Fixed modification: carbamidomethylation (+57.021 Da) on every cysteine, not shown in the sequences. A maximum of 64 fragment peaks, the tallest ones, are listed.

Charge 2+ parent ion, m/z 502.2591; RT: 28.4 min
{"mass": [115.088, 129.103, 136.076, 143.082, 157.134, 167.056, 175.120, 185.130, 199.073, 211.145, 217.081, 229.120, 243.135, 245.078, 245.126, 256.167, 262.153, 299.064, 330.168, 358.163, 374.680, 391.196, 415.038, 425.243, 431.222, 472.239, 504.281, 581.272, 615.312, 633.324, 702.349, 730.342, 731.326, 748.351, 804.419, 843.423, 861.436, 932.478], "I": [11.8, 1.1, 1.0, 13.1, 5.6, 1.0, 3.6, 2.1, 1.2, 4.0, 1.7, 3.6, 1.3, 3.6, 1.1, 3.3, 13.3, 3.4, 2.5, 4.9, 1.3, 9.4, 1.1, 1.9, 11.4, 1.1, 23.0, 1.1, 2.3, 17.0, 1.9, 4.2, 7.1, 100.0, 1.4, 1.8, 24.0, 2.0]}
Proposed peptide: AALN[Deamidated]EIESR
Probability correct: 0.99
Other possibilities: none
Mods: deamidation on N4 | Formula: C41H70N12O17 | Calculated monoisotopic mass: 1002.4982 Da | Precursor error: +5.4 ppm | Bonds covered: 8 of 8 | Protein: Syntaxin-11 (STX11, O75558) | Location: 202-210 | Neutral mass: 1002.504 Da | Order taken from the database: none
Interpreted peaks:
748.351 → y6
861.436 → y7
504.281 → y4
633.324 → y5
262.153 → y2
143.082 → b2
115.088 → a2
431.222 → y7++
391.196 → y3
731.326 → y6-NH3
157.134 → int. AL-CO
358.163 → int. LN[Deamidated]E
730.342 → y6-H2O
245.078 → int. N[Deamidated]E
229.120 → int. LN[Deamidated]
175.120 → y1
256.167 → b3
330.168 → int. IES
615.312 → y5-H2O
185.130 → int. AL
932.478 → y8
843.423 → y7-H2O
217.081 → int. ES
374.680 → y6++
243.135 → int. EI
199.073 → int. ES-H2O
245.126 → y2-NH3

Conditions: Organism of origin: Homo sapiens. Enzyme used for proteolysis: trypsin. The experiment used HCD for fragmentation.